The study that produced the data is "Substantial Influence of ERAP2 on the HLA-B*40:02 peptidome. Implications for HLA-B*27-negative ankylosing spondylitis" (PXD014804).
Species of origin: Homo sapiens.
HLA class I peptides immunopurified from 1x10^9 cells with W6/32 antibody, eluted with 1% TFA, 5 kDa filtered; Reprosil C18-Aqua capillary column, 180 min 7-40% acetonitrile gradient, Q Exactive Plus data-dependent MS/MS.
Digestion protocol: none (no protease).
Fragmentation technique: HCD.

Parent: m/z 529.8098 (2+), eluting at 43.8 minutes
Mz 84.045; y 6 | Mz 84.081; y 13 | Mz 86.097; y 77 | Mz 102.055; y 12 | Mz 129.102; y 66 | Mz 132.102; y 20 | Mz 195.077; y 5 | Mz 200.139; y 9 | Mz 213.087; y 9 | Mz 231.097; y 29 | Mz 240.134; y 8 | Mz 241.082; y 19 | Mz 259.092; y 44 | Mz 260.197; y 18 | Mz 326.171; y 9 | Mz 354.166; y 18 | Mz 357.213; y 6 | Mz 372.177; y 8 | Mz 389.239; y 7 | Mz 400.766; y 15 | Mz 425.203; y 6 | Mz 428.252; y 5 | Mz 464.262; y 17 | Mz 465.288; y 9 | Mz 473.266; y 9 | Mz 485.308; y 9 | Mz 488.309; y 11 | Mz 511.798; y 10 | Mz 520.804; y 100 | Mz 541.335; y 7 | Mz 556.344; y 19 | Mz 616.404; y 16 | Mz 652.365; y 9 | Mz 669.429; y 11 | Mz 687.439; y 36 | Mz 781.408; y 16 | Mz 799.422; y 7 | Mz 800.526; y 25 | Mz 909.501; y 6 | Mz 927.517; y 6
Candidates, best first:
  EEIAKVEKL [99%]
Modifications: none; Elemental formula: C47H83N11O16; Mass error: +2.9 ppm; Intensity explained: 80%
Peak identities:
Mz 84.045; y 6; annotation E-H2O immonium | Mz 84.081; y 13; annotation K-NH3 immonium | Mz 86.097; y 77; annotation L/I immonium | Mz 102.055; y 12; annotation a1 | Mz 129.102; y 66; annotation n/a | Mz 132.102; y 20; annotation y1 | Mz 195.077; y 5; annotation n/a | Mz 200.139; y 9; annotation int AK | Mz 213.087; y 9; annotation n/a | Mz 231.097; y 29; annotation a2 | Mz 240.134; y 8; annotation n/a | Mz 241.082; y 19; annotation b2-H2O | Mz 259.092; y 44; annotation b2 | Mz 260.197; y 18; annotation y2 | Mz 326.171; y 9; annotation n/a | Mz 354.166; y 18; annotation b3-H2O | Mz 357.213; y 6; annotation int KVE | Mz 372.177; y 8; annotation b3 | Mz 389.239; y 7; annotation y3 | Mz 400.766; y 15; annotation y7(2+) | Mz 425.203; y 6; annotation b4-H2O | Mz 428.252; y 5; annotation int AKVE | Mz 464.262; y 17; annotation b8(2+) | Mz 465.288; y 9; annotation y8(2+) | Mz 473.266; y 9; annotation n/a | Mz 485.308; y 9; annotation int KVEK | Mz 488.309; y 11; annotation y4 | Mz 511.798; y 10; annotation n/a | Mz 520.804; y 100; annotation p-H2O(2+) | Mz 541.335; y 7; annotation n/a | Mz 556.344; y 19; annotation n/a | Mz 616.404; y 16; annotation y5 | Mz 652.365; y 9; annotation b6-H2O | Mz 669.429; y 11; annotation y6-H2O | Mz 687.439; y 36; annotation y6 | Mz 781.408; y 16; annotation b7-H2O | Mz 799.422; y 7; annotation b7 | Mz 800.526; y 25; annotation y7 | Mz 909.501; y 6; annotation b8-H2O | Mz 927.517; y 6; annotation b8